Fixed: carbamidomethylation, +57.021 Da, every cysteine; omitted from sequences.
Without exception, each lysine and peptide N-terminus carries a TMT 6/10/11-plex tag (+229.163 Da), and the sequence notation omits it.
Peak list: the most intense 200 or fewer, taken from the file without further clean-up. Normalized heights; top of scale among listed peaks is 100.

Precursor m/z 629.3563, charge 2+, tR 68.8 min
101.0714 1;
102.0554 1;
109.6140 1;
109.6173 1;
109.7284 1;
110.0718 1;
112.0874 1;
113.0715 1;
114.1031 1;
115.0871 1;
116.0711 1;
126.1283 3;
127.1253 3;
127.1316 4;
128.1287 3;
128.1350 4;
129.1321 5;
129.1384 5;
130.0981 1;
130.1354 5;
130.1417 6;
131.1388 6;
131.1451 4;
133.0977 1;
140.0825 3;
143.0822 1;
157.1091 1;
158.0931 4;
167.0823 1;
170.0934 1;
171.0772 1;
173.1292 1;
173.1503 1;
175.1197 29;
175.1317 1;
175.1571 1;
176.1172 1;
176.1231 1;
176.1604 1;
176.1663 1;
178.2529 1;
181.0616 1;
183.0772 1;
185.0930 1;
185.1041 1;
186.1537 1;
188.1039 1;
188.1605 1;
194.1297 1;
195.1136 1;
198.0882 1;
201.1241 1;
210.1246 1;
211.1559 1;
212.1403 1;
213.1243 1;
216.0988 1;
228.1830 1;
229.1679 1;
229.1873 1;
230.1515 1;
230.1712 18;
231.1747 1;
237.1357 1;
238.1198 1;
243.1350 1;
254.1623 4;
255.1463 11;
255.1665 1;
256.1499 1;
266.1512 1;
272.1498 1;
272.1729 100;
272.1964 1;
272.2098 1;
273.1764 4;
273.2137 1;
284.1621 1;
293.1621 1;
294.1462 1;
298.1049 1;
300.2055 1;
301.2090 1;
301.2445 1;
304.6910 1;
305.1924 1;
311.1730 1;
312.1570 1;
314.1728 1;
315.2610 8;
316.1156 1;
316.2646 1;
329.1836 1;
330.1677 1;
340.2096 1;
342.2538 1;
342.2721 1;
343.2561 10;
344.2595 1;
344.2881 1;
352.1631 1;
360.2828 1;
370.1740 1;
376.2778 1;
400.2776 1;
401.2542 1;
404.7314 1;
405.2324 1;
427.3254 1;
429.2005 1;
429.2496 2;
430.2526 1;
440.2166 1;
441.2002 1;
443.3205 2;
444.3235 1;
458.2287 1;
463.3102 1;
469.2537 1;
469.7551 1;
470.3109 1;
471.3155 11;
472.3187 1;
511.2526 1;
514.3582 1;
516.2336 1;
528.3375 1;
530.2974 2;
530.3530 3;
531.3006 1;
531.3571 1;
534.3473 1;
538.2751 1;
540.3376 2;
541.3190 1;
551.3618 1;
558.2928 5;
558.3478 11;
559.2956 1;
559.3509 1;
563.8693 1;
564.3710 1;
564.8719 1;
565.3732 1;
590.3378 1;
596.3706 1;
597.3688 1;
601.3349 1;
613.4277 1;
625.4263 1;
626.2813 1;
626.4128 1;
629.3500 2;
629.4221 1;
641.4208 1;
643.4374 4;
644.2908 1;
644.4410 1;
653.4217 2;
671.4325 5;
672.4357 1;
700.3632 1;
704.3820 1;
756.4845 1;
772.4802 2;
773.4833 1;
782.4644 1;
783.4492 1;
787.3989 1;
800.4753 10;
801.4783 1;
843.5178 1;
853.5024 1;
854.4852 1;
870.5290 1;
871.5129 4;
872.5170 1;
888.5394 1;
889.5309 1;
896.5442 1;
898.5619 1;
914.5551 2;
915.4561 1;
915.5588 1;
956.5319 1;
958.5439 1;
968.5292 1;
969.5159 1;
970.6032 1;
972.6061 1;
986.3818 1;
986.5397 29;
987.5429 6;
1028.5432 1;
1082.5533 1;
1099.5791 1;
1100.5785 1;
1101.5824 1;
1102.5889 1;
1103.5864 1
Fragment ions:
  175.1197 y1
  272.1729 y2
  294.1462 y5++
  700.3632 y6
  787.3989 y7
  915.4561 y8
  458.2287 y8++
  343.2561 b1
  471.3155 b2
  558.3478 b3
  671.4325 b4
  800.4753 b5
  871.5129 b6
  986.5397 b7
  157.1091 y1-H2O
  158.0931 y1-NH3
  254.1623 y2-H2O
  255.1463 y2-NH3
  370.1740 y3-NH3
  540.3376 b3-H2O
  541.3190 b3-NH3
  653.4217 b4-H2O
  782.4644 b5-H2O
  783.4492 b5-NH3
  853.5024 b6-H2O
  854.4852 b6-NH3
  968.5292 b7-H2O
  969.5159 b7-NH3
  315.2610 a1
  443.3205 a2
  530.3530 a3
  643.4374 a4
  772.4802 a5
  843.5178 a6
  958.5439 a7
  173.1292 SI-CO internal
  188.1039 QS-CO internal
  198.0882 QS-H2O internal
  201.1241 SI internal
  216.0988 QS internal
  243.1350 IE internal
  298.1049 EAD-H2O internal
  311.1730 QSI-H2O internal
  312.1570 SIE-H2O internal
  314.1728 IEA internal
  316.1156 EAD internal
  329.1836 QSI internal
  330.1677 SIE internal
  429.2005 IEAD internal
  101.0714 imm(Q)
  102.0554 imm(E)
  112.0874 imm(R-NH3)
  230.1712 tag ion
  126.1283 reporter ion
  127.1253 reporter ion
  127.1316 reporter ion
  128.1287 reporter ion
  128.1350 reporter ion
  129.1321 reporter ion
  129.1384 reporter ion
  130.1354 reporter ion
  130.1417 reporter ion
  131.1388 reporter ion
  131.1451 reporter ion
  231.1747 tag ion isotope
  255.1665 y2-H2O isotope
  256.1499 y2-NH3 isotope
  273.1764 y2 isotope
  316.2646 a1 isotope
  344.2595 b1 isotope
  444.3235 a2 isotope
  472.3187 b2 isotope
  531.3571 a3 isotope
  559.3509 b3 isotope
  644.4410 a4 isotope
  672.4357 b4 isotope
  773.4833 a5 isotope
  801.4783 b5 isotope
  872.5170 b6 isotope
  987.5429 b7 isotope
Putative peptide: IQSIEADPR
Probability correct: 99%
Mods: only the fixed ones
Chemical formula: C51[13C]4H93N14[15N]O18
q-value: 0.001
From protein: Radical SAM domain protein (Dhaf_4341, B8FUS6)
Residues: 224-232
Order not shown by the fragments: none

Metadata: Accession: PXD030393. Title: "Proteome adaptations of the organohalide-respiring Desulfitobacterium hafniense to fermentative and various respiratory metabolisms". Biological source: Desulfitobacterium hafniense DCB-2. Sample conditions: strain: DCB-2; material: cells; extract: OFF-Gel peptide fraction; fraction: 02. Proteolysis was carried out with trypsin. The instrument in this experiment was Orbitrap Fusion Lumos; ions were fragmented by HCD.